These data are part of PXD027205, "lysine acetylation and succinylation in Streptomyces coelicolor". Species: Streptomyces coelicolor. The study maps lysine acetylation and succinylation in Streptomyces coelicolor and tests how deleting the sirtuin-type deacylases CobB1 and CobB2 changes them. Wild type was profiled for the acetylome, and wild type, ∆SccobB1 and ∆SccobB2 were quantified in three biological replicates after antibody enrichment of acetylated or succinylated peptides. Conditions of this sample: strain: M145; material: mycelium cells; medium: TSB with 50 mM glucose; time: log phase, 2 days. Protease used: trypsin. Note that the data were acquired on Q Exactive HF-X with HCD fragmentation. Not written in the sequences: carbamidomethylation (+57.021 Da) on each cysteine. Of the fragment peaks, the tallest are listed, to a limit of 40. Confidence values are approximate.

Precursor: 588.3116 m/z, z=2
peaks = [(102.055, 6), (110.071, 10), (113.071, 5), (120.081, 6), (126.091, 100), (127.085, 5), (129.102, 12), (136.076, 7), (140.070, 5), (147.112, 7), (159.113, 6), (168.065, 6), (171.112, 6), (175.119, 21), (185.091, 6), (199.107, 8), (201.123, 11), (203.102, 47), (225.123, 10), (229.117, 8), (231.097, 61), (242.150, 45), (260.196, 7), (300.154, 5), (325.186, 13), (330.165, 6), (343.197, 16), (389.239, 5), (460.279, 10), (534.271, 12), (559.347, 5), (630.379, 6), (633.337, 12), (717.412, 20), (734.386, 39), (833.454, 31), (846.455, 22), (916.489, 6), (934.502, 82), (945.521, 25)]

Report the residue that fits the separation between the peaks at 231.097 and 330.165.
Difference 99.068, in line with valine (V) (residue mass 99.068).

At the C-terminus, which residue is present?
Residue: lysine (K).

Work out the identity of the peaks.
147.112  y1
260.196  y2
389.239  y3
460.279  y4
559.347  y5
630.379  y6
717.412  y7
846.455  y8
945.521  y9
231.097  b2
330.165  b3
129.102  y1-H2O
203.102  a2
242.150  int. AVA
300.154  int. VAE
102.055  imm E

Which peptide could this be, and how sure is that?
* TEVESAVAELK: confident, 99%